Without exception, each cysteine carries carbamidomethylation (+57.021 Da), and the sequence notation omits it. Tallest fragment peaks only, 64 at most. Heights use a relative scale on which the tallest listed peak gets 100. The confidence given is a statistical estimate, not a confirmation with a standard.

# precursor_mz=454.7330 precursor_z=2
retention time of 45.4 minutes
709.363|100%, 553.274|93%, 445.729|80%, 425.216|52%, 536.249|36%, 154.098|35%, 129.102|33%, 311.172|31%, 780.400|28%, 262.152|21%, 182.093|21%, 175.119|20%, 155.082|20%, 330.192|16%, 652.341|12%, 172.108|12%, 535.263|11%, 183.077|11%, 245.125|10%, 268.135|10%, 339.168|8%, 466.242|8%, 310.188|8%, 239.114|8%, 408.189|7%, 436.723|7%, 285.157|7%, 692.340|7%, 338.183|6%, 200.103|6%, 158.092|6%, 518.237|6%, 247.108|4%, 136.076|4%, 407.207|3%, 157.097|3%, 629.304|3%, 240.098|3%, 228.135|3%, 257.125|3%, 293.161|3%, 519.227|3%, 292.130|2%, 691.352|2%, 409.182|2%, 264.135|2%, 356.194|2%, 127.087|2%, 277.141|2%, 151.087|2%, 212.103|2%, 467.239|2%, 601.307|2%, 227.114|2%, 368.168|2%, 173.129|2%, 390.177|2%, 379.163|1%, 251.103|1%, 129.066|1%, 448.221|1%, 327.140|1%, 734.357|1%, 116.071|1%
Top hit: QAGVQYSR
ID confidence: 0.99
Formula: C38H61N13O13
Calculated mass: 907.4512 Da
Precursor mass error: +0.3 ppm
Explained intensity: 81%
Bond coverage: 7 of 7
Neutral mass: 907.451 Da
Marked peaks: 175.119 is y1, 262.152 is y2, 425.216 is y3, 553.274 is y4, 277.141 is y4²⁺, 652.341 is y5, 709.363 is y6, 780.400 is y7, 200.103 is b2, 257.125 is b3, 356.194 is b4, 158.092 is y1-NH3, 245.125 is y2-NH3, 407.207 is y3-H2O, 408.189 is y3-NH3, 535.263 is y4-H2O, 536.249 is y4-NH3, 268.135 is y4-H2O²⁺, 691.352 is y6-H2O, 692.340 is y6-NH3, 182.093 is b2-H2O, 183.077 is b2-NH3, 239.114 is b3-H2O, 240.098 is b3-NH3, 338.183 is b4-H2O, 339.168 is b4-NH3, 466.242 is b5-H2O, 629.304 is b6-H2O, 172.108 is a2, 445.729 is parent-H2O²⁺, 129.066 is internal AG, 129.102 is internal GV-CO, 157.097 is internal GV, 228.135 is internal VQ, 251.103 is internal YS, 264.135 is internal QY-CO, 285.157 is internal GVQ, 292.130 is internal QY, 379.163 is internal QYS, 448.221 is internal GVQY, 136.076 is imm(Y)

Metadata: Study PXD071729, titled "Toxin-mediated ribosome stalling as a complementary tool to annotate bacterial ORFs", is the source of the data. Taxon: Mycobacterium tuberculosis H37Rv. The proteins underwent trypsin digestion. Mass spectrometer: Orbitrap Eclipse.